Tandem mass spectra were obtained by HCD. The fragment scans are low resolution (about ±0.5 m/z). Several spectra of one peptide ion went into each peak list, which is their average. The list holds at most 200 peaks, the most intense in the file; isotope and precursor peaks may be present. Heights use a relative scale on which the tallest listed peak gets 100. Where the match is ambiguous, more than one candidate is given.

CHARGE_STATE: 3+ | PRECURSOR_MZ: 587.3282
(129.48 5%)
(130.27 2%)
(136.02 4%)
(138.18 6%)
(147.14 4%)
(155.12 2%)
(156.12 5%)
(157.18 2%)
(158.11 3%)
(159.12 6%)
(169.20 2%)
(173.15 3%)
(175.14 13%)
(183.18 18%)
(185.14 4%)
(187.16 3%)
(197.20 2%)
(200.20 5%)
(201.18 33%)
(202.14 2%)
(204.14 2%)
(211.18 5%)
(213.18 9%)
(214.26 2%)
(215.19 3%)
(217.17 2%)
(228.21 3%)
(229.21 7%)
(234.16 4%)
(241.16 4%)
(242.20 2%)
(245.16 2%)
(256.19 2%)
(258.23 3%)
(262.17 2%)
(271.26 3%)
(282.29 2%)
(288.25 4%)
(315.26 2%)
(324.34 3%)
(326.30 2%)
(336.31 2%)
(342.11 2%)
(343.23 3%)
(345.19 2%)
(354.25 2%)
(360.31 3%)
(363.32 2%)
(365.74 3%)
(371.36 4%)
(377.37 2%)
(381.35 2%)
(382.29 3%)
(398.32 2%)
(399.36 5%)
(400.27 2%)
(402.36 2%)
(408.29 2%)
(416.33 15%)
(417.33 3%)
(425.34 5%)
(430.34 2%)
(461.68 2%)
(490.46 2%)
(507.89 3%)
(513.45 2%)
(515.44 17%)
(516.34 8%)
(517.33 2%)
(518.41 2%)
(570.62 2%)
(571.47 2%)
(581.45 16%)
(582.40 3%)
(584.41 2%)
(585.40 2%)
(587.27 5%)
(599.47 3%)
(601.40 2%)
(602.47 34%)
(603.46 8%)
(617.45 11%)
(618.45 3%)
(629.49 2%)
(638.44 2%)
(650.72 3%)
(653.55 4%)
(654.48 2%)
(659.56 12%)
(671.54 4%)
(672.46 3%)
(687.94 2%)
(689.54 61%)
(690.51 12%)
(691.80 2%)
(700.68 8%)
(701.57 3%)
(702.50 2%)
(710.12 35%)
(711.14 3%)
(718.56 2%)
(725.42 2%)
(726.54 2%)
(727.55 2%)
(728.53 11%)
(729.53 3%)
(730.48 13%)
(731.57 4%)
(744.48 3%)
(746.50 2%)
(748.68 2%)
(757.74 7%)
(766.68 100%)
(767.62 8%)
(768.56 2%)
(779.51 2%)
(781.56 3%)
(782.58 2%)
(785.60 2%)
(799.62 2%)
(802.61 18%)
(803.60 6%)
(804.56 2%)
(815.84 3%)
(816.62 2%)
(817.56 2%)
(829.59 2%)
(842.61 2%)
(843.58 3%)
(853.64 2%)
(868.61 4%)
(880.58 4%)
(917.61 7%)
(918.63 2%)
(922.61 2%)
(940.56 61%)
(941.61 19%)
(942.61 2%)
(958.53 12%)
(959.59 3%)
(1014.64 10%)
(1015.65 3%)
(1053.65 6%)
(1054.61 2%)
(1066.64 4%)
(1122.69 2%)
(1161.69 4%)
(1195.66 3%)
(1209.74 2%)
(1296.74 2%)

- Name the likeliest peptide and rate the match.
  EVLTRFPDISSVQLR
Certainty: 99%

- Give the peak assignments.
  175.14: y1; 201.18: a2; 211.18: b2-H2O; 229.21: b2; 288.25: y2; 398.32: y3-H2O; 399.36: y3-NH3; 400.27: y3-NH3 13C; 416.33: y3; 417.33: y3 13C; 425.34: b4-H2O; 507.89: y9++; 515.44: y4; 599.47: b5; 602.47: y5; 603.46: y5 13C; 659.56: y11++; 689.54: y6; 690.51: y6 13C; 710.12: y12++; 746.50: b6; 766.68: y13++; 802.61: y7; 803.60: y7 13C; 843.58: b7; 917.61: y8; 918.63: y8 13C; 940.56: b8-H2O; 941.61: b8-H2O 13C; 958.53: b8; 959.59: b8 13C; 1014.64: y9; 1015.65: y9 13C; 1161.69: y10

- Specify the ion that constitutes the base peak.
  m/z 766.68 is y13++: the last 13 residues (LTRFPDISSVQLR), charge 2+.

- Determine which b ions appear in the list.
  b2, b5, b6, b7 and b8.